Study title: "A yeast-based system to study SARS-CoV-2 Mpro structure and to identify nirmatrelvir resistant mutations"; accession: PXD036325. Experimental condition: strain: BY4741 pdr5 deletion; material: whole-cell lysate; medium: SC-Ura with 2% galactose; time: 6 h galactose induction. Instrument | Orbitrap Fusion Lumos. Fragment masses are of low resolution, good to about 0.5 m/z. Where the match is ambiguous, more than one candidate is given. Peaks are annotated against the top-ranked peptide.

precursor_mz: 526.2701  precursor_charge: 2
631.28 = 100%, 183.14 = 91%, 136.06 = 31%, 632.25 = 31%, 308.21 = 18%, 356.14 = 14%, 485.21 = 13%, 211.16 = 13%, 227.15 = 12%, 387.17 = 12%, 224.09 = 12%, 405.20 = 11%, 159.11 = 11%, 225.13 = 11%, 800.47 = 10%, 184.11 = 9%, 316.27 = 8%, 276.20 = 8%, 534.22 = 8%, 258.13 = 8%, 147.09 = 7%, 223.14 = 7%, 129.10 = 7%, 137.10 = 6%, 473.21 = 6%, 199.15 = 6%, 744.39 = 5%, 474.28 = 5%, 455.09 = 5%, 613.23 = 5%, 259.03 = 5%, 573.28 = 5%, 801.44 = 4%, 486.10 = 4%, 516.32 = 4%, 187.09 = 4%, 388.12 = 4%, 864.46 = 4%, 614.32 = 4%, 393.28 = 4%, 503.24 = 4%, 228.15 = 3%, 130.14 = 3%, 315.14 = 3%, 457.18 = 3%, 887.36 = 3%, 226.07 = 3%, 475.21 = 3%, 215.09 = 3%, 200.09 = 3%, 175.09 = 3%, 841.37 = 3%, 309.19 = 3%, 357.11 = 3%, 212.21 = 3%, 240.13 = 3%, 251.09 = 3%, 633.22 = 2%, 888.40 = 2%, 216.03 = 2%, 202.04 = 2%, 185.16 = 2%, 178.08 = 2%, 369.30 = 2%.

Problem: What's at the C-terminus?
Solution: Lysine (K)

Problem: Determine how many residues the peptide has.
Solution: Length: 9 residues.

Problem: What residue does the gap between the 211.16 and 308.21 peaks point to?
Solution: The step is 97.05; proline (P) has residue mass 97.05 and matches it.

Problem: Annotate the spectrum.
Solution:
147.09: y1 +K
276.20: y2 +E
405.20: y3 +E
534.22: y4 +E
631.28: y5 +P
744.39: y6 +I
841.37: y7 +P
211.16: b2 +[Dehydrated]-EV
308.21: b3 +P
129.10: y1-H2O
258.13: y2-H2O
387.17: y3-H2O
516.32: y4-H2O
613.23: y5-H2O
887.36: b8-H2O
183.14: a2
393.28: a4
632.25: y5 isotope

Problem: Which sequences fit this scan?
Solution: [Dehydrated]-EVPIPEEEK, 0.99